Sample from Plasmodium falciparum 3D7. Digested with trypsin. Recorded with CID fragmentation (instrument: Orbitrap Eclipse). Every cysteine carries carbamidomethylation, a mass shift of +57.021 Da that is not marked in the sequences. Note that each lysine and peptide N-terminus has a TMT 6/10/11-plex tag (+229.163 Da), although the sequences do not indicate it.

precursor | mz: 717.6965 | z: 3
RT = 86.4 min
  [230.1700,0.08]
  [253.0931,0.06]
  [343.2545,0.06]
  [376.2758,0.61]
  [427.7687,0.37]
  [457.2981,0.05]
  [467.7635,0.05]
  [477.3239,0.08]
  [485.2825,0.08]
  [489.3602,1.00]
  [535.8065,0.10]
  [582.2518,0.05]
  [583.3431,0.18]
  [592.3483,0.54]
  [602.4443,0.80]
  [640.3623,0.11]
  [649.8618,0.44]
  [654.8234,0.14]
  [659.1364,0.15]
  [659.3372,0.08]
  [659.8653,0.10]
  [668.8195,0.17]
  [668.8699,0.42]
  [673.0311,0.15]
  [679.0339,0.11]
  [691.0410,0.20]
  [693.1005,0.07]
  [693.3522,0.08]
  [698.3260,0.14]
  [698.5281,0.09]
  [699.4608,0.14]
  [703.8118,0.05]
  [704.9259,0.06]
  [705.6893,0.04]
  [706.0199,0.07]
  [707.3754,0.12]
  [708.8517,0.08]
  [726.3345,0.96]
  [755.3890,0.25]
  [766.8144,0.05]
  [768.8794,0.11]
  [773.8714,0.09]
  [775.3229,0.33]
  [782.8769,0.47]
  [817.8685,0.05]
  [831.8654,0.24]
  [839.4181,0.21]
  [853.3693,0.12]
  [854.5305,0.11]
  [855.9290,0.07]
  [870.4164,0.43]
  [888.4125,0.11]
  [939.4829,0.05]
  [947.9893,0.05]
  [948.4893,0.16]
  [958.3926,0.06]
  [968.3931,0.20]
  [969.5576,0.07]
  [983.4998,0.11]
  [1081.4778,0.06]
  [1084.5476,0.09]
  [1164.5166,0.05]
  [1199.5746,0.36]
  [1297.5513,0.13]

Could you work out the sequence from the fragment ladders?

Precursor m/z 717.6965, charge 3+, neutral mass 2150.068 Da.

y series from the C-terminal end, starting value H2O + H+ (19.018):
y1 376.2758: +357.2580 = K(+229.16)
y2 489.3602: +113.0844 = L/I
y3 602.4443: +113.0841 = L/I
y5 854.5305: +252.0862 = maybe D + H; order not shown
y6 969.5576: +115.0271 = D
Gap from the last y ion to MH+: 1181.52 = a gap of unknown composition

In the b series, reading runs from the N-terminus and begins at a proton (1.007):
b1 343.2545: +342.2472 = L/I with the terminal +229.16
b2 457.2981: +114.0436 = N
b(n) 853.3693: +396.0712 = a gap of unknown composition
b(n) 968.3931: +115.0238 = D
b(n) 1081.4778: +113.0847 = L/I
b(n) 1297.5513: +216.0735 = maybe D + T, or E + S; order not shown

Across the two ladders, b 1081.4778 to the complement of y 969.5576: 101.05 = T

That gives LN[396.0712]DLTD[252.0862]LLK; these steps do not settle the rest. Read L as L or I.

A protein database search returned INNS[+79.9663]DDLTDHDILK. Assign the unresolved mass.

Gap 396.0712 -> NS[+79.9663]D (396.068)
Gap 252.0862 -> HD (252.086)
Whole peptide: calculated 2150.066 Da, measured 2150.068.

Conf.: confident, 99%
Interpreted peaks:
230.17 tag ion
253.09 internal-DH
343.25 b1
376.28 y1
427.77 y5 2+
457.30 b2
485.28 y6 2+
489.36 y2
535.81 y7 2+
583.34 y8-H2O 2+
592.35 y8 2+
602.44 y3
640.36 b4-H3PO4
649.86 y9 2+
668.82 b10-H3PO4 2+
699.46 y4-H2O
707.38 y10 2+
726.33 b11-H3PO4 2+
755.39 b5-H3PO4
766.81 b11-NH3 2+
775.32 b11 2+
782.88 b12-H3PO4 2+
831.87 b12 2+
839.42 b13-H3PO4 2+
853.37 b5
854.53 y5
855.93 y13-H3PO4 2+
870.42 b6-H3PO4
888.41 b13 2+
968.39 b6
969.56 y6
983.50 b7-H3PO4
1081.48 b7
1084.55 b8-H3PO4
1164.52 b8-H2O
1199.57 b9-H3PO4
1297.55 b9